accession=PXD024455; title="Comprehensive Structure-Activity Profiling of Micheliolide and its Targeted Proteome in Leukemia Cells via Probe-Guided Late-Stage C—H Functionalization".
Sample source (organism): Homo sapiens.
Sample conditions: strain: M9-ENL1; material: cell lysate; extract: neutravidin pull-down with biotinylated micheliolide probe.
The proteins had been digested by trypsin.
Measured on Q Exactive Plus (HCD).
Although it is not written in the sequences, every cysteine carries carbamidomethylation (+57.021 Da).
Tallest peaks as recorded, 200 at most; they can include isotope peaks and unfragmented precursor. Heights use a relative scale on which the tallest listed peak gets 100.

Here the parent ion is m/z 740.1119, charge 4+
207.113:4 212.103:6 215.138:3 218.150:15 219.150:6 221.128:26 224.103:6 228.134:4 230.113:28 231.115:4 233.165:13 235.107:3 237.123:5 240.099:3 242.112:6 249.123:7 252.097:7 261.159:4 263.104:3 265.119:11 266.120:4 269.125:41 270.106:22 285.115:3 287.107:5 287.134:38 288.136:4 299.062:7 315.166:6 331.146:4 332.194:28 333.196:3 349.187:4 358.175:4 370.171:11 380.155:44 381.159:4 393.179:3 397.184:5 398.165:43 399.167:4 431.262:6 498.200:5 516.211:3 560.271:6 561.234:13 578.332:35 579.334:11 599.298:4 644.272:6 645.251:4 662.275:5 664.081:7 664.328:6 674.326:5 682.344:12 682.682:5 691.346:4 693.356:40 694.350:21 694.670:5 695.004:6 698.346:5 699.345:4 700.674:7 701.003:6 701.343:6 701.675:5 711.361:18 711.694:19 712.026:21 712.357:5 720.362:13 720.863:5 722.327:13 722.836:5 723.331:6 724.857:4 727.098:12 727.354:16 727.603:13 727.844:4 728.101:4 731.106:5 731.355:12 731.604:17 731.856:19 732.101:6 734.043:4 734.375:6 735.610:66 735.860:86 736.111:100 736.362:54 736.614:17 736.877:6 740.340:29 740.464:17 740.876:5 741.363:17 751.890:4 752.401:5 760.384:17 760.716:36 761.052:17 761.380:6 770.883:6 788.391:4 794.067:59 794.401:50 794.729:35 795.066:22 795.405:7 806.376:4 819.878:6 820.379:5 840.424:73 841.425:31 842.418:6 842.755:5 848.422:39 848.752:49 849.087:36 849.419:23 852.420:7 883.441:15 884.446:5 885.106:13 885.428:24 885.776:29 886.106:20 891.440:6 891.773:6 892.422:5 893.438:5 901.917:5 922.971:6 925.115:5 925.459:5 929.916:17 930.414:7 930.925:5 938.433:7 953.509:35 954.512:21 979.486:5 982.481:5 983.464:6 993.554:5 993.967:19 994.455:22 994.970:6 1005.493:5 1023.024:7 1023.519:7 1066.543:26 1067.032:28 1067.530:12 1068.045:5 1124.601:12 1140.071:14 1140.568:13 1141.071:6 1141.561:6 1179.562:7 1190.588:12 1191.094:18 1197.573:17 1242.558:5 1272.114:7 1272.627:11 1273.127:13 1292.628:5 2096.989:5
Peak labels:
internal FS-CO	207.113
internal TQ-H2O	212.103
y2	218.150
internal TF-CO	221.128
internal TQ	230.113
internal TF-H2O	231.115
internal LF-CO	233.165
internal FS	235.107
internal YT-CO	237.123
internal TF	249.123
internal LF	261.159
internal FD	263.104
internal YT	265.119
internal YT 13C	266.120
b3-H2O	269.125
b3-NH3	270.106
b3	287.134
b3 13C	288.136
y3-NH3	315.166
y3	332.194
y3 13C	333.196
internal YGK	349.187
internal TQY	393.179
b4-H2O	397.184
b4-NH3	398.165
b4-NH3 13C	399.167
y4	431.262
b5-NH3	561.234
y5	578.332
y5 13C	579.334
b6-NH3	662.275
y17 3+	682.344
y17 3+ 13C	682.682
y6	693.356
y18 3+	711.361
y18 3+ 13C	711.694
y18 3+ 13C2	712.026
y18 3+ 13C3	712.357
parent-H2O 4+	735.610
parent-NH3 4+	735.860
parent-NH3 4+ 13C	736.111
parent-NH3 4+ 13C2	736.362
parent-NH3 4+ 13C3	736.614
y19 3+	760.384
y19 3+ 13C	760.716
y19 3+ 13C2	761.052
y19 3+ 13C3	761.380
y20 3+	794.067
y20 3+ 13C	794.401
y20 3+ 13C2	794.729
y20 3+ 13C3	795.066
b14-H2O 2+	819.878
b14-H2O 2+ 13C	820.379
y7	840.424
y7 13C	841.425
y21 3+	848.422
y21 3+ 13C	848.752
y21 3+ 13C2	849.087
y21 3+ 13C3	849.419
y15 2+	922.971
b16-H2O 2+	929.916
b16-H2O 2+ 13C	930.414
y8	953.509
y8 13C	954.512
y16 2+	979.486
b17-H2O 2+	993.967
b17-NH3 2+	994.455
y17 2+	1023.024
y17 2+ 13C	1023.519
y18 2+	1066.543
y19 2+	1140.071
y19 2+ 13C	1140.568
y19 2+ 13C2	1141.071
y20 2+	1190.588
y20 2+ 13C	1191.094
b11	1242.558
y21 2+	1272.114
Candidates:
1. QGTQYTFSSIEREEYGKLFDFVNAK (0.99)
Elemental formula: C134H197N33O43 | Theoretical neutral mass: 2956.4243 Da | Mass error: -2.0 ppm | Protein: FACT complex subunit SSRP1 (SSRP1, Q08945) | Order not shown by the fragments: Q1-T3, R12-K17, A24-K25